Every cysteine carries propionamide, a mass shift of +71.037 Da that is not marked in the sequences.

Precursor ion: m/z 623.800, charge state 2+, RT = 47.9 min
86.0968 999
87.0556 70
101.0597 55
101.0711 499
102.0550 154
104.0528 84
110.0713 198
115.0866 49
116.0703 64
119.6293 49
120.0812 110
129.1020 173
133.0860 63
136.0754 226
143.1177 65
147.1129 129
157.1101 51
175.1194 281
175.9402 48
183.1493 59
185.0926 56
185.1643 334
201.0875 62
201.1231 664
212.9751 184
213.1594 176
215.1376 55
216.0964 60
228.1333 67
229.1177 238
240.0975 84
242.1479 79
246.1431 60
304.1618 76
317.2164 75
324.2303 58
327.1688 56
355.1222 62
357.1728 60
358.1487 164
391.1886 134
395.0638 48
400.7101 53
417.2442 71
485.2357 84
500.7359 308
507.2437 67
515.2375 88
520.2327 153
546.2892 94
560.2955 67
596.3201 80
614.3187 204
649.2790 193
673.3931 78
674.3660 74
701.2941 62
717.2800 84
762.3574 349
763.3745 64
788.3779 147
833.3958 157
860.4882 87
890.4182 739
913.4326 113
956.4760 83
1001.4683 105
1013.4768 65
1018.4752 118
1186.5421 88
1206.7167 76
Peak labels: 86.0968 -> immonium L/I, 890.4182 -> y8, 201.1231 -> a2, 101.0711 -> immonium Q, 762.3574 -> y6, 500.7359 -> y9-H2O++, 175.1194 -> y1, 229.1177 -> b2, 649.2790 -> y5, 833.3958 -> y7, 102.0550 -> immonium E, 520.2327 -> y4, 391.1886 -> y3, 1018.4752 -> y9, 1001.4683 -> y9-NH3, 485.2357 -> b5, 242.1479 -> internal LQ, 304.1618 -> y2, 357.1728 -> b3
Leading candidate: DLQGALEESER (0.99)
Modified residues: none; Molecular formula: C50H83N15O22; Monoisotopic mass: 1245.5837 Da; Share of listed intensity explained: 53%; Bonds covered: 9 of 10; Organism: Bos taurus; Neutral mass: 1245.585 Da; Stretches of unproven order: D1-L2
Another precursor seems to contribute: IVYGHLDDPANQEIER (3+), giving 213.1594 -> b2, 417.2442 -> y3, 546.2892 -> y4, 913.4326 -> b8, 956.4760 -> y8

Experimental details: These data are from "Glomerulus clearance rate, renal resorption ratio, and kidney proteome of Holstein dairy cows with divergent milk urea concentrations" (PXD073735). The sample material stems from Bos taurus. The sample: strain: German Holstein; material: kidney cortex and medulla; medium: total mixed ration, 15% crude protein. Cleavage enzyme: trypsin. Instrument = Q Exactive HF.